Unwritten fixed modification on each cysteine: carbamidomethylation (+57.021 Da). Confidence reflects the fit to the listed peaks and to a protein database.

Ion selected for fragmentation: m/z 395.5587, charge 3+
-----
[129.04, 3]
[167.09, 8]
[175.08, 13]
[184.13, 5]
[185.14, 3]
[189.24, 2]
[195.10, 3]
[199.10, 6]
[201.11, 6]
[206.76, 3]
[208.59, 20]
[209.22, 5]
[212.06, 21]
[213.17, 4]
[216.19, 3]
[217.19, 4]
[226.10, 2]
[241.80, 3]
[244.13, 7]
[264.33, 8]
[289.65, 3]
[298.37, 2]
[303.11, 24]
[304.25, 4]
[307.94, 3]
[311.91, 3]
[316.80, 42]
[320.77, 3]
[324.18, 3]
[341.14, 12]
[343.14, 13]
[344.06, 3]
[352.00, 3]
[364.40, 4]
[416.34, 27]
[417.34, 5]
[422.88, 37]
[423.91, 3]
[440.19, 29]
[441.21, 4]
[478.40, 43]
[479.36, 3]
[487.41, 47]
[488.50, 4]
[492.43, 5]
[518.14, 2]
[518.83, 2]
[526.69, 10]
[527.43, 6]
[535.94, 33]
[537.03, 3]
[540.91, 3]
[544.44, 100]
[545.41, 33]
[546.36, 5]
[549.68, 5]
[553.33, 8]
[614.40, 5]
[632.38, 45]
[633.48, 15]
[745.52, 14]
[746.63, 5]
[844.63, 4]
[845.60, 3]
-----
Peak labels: {"y1": 175.08, "y2": 303.11, "y3": 416.34, "y3(2+)": 208.59, "y5": 632.38, "y5(2+)": 316.80, "y6": 745.52, "y7": 844.63, "y7(2+)": 422.88, "y8(2+)": 487.41, "y9(2+)": 544.44, "b2": 212.06, "b3": 341.14, "b4": 440.19, "b5": 553.33, "b6(2+)": 320.77, "y5-H2O": 614.40, "y8-H2O(2+)": 478.40, "b2-NH3": 195.10, "a2": 184.13, "y3 M+1": 417.34, "b4 M+1": 441.21, "y5 M+1": 633.48, "y6 M+1": 746.63}
Interpretation: PNEVISEIKR
Confidence: confident
Other possibilities: none found
Elemental formula: C51H89N15O17
Calculated monoisotopic mass: 1183.6561 Da
Bond coverage: 9 of 9
From protein: Protein transporter, outer bacterial membrane secretin (Secretin) family (MXAN_3106, Q1D7R4)
Specificity: one end was not made by the enzyme

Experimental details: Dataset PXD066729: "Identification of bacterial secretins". Experimental condition: organism: Myxococcus xanthus; strain: DK1622; material: cell envelope. The digesting enzyme was trypsin. The measurements used LTQ Orbitrap Elite as the mass spectrometer and CID for fragmentation. Expect fragment mass errors of up to 0.5 m/z.